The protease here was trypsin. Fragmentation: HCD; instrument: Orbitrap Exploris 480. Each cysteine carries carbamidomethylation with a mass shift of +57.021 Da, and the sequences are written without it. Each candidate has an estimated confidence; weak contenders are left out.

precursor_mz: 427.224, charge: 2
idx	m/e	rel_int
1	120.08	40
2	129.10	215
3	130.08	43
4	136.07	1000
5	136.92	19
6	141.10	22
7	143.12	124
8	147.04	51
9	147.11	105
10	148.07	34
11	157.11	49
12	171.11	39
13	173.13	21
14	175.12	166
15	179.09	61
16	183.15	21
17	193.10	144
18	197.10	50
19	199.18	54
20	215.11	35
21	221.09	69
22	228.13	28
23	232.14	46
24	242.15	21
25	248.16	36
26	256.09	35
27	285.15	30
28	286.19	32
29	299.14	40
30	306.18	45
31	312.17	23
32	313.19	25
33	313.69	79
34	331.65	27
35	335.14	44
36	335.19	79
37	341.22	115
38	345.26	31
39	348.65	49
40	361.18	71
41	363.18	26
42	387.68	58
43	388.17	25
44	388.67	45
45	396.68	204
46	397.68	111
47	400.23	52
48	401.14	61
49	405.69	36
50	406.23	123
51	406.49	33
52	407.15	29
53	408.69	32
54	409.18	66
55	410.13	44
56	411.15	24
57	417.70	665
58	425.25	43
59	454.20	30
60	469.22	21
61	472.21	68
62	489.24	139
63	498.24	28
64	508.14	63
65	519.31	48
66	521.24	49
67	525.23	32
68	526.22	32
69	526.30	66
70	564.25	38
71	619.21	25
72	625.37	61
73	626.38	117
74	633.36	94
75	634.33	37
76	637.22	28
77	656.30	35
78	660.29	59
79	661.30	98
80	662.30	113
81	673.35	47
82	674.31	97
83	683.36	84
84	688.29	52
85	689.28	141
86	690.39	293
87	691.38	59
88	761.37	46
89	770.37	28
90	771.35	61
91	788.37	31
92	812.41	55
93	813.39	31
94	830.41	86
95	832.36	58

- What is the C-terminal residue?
  Lysine, symbol K.

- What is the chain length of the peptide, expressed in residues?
  The peptide has 8 residues.

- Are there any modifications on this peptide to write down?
  Negative.

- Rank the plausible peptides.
  YGNIASTK (confidence 0.99)

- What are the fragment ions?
  * 136.07 = Imm-Y
* 690.39 = y7
* 129.10 = y1-18
* 193.10 = a2
* 406.23 = y4
* 147.11 = y1
* 633.36 = y6
* 335.19 = y3
* 221.09 = b2
* 519.31 = y5
* 673.35 = y7-17
* 335.14 = b3
* 130.08 = y1-17
* 248.16 = y2
* 285.15 = GNI internal

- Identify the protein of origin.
  RRM domain-containing protein (sup-26, D5MCR3), residues 171 to 178.

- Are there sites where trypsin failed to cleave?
  No missed cleavages.

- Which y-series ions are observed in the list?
  y1, y2, y3, y4, y5, y6 and y7.